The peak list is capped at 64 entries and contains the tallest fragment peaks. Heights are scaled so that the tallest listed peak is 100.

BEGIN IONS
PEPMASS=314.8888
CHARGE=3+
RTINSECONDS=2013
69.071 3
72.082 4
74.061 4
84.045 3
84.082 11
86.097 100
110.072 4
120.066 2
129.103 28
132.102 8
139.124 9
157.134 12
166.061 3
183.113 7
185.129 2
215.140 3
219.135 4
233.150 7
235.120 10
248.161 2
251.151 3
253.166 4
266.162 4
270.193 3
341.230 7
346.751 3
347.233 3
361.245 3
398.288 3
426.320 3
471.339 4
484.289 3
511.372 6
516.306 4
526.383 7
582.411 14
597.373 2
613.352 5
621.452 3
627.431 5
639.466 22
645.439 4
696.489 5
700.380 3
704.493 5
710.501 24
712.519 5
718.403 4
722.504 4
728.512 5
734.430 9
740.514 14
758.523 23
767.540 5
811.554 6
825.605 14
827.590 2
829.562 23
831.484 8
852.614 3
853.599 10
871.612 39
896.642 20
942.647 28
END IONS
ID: ALRIKKTL
Posterior probability: 50%
Runners-up: ALRIKKTI (50%)
Precursor neutral mass: 941.645 Da
Peak assignments, assuming the first:
- T immonium, 74.061
- K-NH3 immonium, 84.082
- L/I immonium, 86.097
- y1, 132.102
- a2, 157.134
- b2, 185.129
- y2-H2O, 215.140
- y2, 233.150
- internal-LR, 270.193
- b3, 341.230
- b6-H2O^2, 346.751
- y3, 361.245
- internal-RIK, 398.288
- internal-LRIK, 511.372
- internal-RIKK, 526.383
- b5, 582.411
- b6, 710.501
- y6-H2O, 740.514
- y6, 758.523
- b7, 811.554
- y7-H2O, 853.599
- y7, 871.612
- precursor, 942.647

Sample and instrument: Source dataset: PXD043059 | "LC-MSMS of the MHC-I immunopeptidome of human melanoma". Organism of origin: Homo sapiens. Sample conditions: extract: MHC class I immunoprecipitated peptides. Protease treatment was omitted before the peptides were measured. MS/MS acquired on orbitrap.